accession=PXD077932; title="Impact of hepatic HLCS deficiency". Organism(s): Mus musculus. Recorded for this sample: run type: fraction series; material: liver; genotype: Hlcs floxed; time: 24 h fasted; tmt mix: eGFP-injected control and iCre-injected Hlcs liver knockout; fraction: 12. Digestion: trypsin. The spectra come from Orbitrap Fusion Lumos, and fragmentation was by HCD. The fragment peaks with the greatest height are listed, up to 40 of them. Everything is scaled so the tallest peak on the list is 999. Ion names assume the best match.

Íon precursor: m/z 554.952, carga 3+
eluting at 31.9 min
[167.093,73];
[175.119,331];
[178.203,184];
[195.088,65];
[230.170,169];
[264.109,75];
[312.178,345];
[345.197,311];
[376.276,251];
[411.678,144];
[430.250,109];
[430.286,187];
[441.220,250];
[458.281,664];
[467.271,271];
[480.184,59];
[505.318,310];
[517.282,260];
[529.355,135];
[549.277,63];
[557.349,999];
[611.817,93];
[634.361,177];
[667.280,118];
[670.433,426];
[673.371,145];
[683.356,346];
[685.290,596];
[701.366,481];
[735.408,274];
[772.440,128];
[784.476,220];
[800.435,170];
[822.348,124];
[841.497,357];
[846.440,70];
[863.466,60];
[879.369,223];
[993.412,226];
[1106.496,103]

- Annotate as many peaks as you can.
  175.119 -> y1 +R, 312.178 -> y2 +H, 441.220 -> y3 +E, 685.290 -> y5 +ED, 822.348 -> y6 +H, 411.678 -> y6^2, 879.369 -> y7 +G, 993.412 -> y8 +N, 1106.496 -> y9 +L, 345.197 -> b1 +(+229.16)-D, 458.281 -> b2 +I, 557.349 -> b3 +V, 670.433 -> b4 +L, 784.476 -> b5 +N, 841.497 -> b6 +G, 611.817 -> b9^2 +HED, 667.280 -> y5-H2O, 430.286 -> a2, 529.355 -> a3, 549.277 -> parent-NH3^3, 167.093 -> internal GH-CO, 195.088 -> internal GH, 230.170 -> whole tag

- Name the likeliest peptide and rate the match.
    (+229.16)-DIVLNGHEDEHR [very strong]

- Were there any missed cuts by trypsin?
  The peptide contains none.